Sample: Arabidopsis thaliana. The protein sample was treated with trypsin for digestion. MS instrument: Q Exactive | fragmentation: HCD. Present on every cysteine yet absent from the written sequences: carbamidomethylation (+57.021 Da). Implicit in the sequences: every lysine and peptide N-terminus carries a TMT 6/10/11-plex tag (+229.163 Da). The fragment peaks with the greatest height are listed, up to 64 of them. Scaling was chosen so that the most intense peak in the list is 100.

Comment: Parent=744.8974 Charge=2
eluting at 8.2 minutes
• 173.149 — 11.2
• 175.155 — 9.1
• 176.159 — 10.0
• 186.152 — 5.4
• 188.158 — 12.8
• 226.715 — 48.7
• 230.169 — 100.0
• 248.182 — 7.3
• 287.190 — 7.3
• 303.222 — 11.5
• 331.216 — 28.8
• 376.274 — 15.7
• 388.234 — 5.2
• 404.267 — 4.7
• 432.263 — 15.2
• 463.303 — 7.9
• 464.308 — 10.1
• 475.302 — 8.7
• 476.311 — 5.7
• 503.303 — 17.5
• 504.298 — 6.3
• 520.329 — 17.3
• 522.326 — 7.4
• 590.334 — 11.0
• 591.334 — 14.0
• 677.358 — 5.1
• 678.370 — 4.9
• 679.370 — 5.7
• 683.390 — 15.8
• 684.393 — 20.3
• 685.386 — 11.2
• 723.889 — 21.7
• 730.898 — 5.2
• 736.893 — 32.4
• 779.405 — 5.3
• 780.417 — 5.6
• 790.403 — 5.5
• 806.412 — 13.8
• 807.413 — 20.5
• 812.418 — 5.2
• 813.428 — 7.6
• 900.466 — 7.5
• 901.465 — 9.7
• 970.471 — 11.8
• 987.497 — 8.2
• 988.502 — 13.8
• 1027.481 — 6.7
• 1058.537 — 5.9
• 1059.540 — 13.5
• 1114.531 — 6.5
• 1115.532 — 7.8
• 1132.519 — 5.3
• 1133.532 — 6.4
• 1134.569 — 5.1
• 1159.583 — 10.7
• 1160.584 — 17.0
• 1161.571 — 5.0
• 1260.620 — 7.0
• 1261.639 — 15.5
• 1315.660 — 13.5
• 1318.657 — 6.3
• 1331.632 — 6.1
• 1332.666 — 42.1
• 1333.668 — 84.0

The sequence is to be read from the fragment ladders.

Neutral precursor mass: 1487.780 Da, from m/z 744.8974 at charge 2+.

Start at 19.018 (water plus a proton) and follow the y series from the C-terminus:
y1 376.274: +357.256 = K(+229.16)
y2 463.303: +87.029 = S
y3 520.329: +57.026 = G
y4 683.390: +163.061 = Y
y5 812.418: +129.028 = E
From the end of the y ladder to the whole peptide (MH+): 676.37 = unidentified residues

Take a proton (1.007) as the start and read the b series from the N-terminus:
b1 331.216: +330.209 = T with the terminal +229.16
b2 432.263: +101.047 = T
b3 503.303: +71.040 = A
b4 590.334: +87.031 = S
b5 677.358: +87.024 = S
b6 806.412: +129.054 = E

Peptide match TTASSEYGSK; calc. mass 1487.787 Da.

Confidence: 99%
Interpreted peaks: 230.169 [cleaved tag] | 303.222 [a1] | 331.216 [b1] | 376.274 [y1] | 404.267 [a2] | 432.263 [b2] | 463.303 [y2] | 475.302 [a3] | 476.311 [a3 isotope] | 503.303 [b3] | 504.298 [b3 isotope] | 520.329 [y3] | 590.334 [b4] | 677.358 [b5] | 683.390 [y4] | 806.412 [b6] | 812.418 [y5]